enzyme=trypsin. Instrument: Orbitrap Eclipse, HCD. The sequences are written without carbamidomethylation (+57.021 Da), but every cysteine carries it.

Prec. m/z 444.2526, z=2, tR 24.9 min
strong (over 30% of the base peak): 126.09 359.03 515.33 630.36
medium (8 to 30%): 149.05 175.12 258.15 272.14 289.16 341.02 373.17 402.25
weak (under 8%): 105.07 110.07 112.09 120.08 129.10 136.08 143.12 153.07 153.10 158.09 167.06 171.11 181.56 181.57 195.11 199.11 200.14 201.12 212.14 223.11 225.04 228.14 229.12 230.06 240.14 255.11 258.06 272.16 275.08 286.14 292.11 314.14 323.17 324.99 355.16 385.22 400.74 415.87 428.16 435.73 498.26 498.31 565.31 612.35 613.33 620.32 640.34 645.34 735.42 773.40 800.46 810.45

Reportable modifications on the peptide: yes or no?
Yes, acetylation on K2.

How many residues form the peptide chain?
It contains 7 residues.

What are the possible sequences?
SK[+42.0106]DLINR (confidence 99%)

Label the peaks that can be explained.
immonium R-NH3 112.09
immonium K(ac)-NH3 126.09
immonium K(ac) 143.12
y1-NH3 158.09
y1 175.12
internal-IN-CO 200.14
internal-DL-CO 201.12
internal-IN 228.14
internal-DL 229.12
b2-H2O 240.14
b2 258.15
y2-NH3 272.14
internal-K[+42.0106]D 286.14
y2 289.16
b3-H2O 355.16
b3 373.17
y3-NH3 385.22
y6^2 400.74
y3 402.25
y4-NH3 498.31
y4 515.33
y5-H2O 612.35
y5-NH3 613.33
y5 630.36
y6 800.46

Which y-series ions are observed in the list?
y1, y2, y3, y4, y5 and y6.

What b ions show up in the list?
b2 and b3.